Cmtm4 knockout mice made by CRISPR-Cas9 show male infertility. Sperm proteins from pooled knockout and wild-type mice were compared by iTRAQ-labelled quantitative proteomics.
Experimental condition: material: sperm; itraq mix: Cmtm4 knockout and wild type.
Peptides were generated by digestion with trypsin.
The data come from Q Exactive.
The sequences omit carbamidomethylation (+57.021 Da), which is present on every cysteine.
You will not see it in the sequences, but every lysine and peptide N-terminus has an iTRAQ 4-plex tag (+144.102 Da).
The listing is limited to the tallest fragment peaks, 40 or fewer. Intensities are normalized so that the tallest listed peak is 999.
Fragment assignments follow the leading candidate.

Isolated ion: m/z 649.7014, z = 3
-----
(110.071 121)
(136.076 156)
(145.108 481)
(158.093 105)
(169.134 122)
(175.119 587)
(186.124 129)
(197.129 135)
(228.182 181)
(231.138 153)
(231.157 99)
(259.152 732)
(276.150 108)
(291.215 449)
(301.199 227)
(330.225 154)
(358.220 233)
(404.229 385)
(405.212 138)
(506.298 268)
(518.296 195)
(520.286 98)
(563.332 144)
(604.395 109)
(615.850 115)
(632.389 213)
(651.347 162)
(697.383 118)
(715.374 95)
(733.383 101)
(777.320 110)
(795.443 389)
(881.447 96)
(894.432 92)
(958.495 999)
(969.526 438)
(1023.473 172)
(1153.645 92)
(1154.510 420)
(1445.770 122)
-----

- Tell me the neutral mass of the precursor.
  1946.082 Da, where the mass equals 3 times (m/z − 1.00728).

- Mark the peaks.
  175.119 [y(1)]; 404.229 [y(3)]; 733.383 [y(6)]; 958.495 [y(8)]; 615.850 [y(9)(2+)]; 697.383 [y(10)(2+)]; 795.443 [y(12)(2+)]; 259.152 [b(1)]; 358.220 [b(2)]; 158.093 [y(1)-17]; 715.374 [y(6)-18]; 231.157 [a(1)]; 330.225 [a(2)]; 169.134 [int. VP-28]; 197.129 [int. VP]; 632.389 [int. PVYK]; 136.076 [immonium Y]; 145.108 [cleaved tag]

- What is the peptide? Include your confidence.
  NVPVYKPQTLDTQR
Confidence: 0.99
Other possibilities: none